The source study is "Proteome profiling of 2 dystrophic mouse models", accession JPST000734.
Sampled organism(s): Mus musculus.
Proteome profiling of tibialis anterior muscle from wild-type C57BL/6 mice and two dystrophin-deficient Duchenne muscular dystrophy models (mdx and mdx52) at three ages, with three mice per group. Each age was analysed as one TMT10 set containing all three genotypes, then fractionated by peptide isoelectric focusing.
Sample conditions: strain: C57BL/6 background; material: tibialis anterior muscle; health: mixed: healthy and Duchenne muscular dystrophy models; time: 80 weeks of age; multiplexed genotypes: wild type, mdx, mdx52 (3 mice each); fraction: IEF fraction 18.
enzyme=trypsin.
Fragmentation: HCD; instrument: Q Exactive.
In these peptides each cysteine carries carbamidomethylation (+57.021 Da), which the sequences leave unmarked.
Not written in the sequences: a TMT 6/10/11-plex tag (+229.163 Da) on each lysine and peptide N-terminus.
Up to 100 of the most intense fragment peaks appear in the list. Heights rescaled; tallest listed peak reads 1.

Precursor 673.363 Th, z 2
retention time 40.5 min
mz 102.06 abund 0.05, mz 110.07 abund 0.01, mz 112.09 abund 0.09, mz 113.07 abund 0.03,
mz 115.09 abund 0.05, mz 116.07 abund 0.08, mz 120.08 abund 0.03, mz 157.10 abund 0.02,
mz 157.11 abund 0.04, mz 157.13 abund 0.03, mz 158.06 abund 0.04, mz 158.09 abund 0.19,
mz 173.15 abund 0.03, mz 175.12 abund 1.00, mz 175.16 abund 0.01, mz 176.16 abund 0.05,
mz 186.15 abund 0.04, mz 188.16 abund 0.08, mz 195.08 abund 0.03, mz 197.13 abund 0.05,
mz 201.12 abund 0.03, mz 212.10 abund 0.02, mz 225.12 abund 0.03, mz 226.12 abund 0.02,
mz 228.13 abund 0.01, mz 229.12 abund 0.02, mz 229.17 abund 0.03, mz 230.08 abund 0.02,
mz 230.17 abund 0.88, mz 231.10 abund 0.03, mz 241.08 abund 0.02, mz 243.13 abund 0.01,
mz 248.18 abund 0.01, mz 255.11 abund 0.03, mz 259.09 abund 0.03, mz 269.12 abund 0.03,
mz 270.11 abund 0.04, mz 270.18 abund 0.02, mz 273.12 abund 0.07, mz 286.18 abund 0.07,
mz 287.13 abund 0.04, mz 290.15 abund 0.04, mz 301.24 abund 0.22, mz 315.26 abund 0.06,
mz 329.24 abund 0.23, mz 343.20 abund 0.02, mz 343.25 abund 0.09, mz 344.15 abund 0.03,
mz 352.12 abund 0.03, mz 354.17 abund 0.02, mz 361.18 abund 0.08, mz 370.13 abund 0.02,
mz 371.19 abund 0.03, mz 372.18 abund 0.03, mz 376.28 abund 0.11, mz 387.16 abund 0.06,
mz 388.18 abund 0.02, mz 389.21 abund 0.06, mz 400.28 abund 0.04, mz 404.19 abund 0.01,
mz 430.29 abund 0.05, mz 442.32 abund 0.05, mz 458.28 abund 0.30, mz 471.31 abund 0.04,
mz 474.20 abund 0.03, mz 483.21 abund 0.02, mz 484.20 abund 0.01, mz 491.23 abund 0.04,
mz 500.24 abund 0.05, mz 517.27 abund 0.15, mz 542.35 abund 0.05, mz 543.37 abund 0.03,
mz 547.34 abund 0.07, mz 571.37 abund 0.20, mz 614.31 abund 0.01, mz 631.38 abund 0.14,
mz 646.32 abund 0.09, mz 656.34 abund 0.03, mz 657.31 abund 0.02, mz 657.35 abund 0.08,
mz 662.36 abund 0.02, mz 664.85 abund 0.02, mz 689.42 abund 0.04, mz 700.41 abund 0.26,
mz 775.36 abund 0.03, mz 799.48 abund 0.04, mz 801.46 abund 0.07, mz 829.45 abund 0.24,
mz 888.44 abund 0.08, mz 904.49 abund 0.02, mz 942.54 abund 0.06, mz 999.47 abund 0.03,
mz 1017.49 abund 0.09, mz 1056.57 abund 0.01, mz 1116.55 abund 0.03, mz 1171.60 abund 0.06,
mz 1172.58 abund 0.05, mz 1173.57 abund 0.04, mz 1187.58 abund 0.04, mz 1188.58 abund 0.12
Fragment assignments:
y1 175.12
y2 290.15
y3 404.19
y4 517.27
y5 646.32
y6 775.36
y6^2 388.18
y7 888.44
y8 1017.49
b1 329.24
b2 458.28
b3 571.37
b4 700.41
b5 829.45
b6 942.54
b7 1056.57
b8 1171.60
y1-H2O 157.11
y1-NH3 158.09
y2-NH3 273.12
y3-NH3 387.16
y4-NH3 500.24
y8-H2O 999.47
a1 301.24
a2 430.29
a3 543.37
a5 801.46
parent-NH3^2 664.85
internal EL-H2O 225.12
internal LN 228.13
internal ND 230.08
internal Q[+0.9840]E-CO 231.10
internal Q[+0.9840]E-H2O 241.08
internal EL 243.13
internal Q[+0.9840]E 259.09
internal ELQ[+0.9840]-H2O 354.17
internal ELQ[+0.9840] 372.18
E immonium 102.06
R-NH3 immonium 112.09
tag ion 230.17
Possible identities:
1. VELQ[+0.9840]ELNDR	99%
Modified residues: deamidation on Q4; Molecular formula: C54[13C]4H97N14[15N]O21; Theoretical neutral mass: 1344.7088 Da; Explained intensity: 66%; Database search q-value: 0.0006; Measured neutral mass: 1344.711 Da; Order taken from the database: none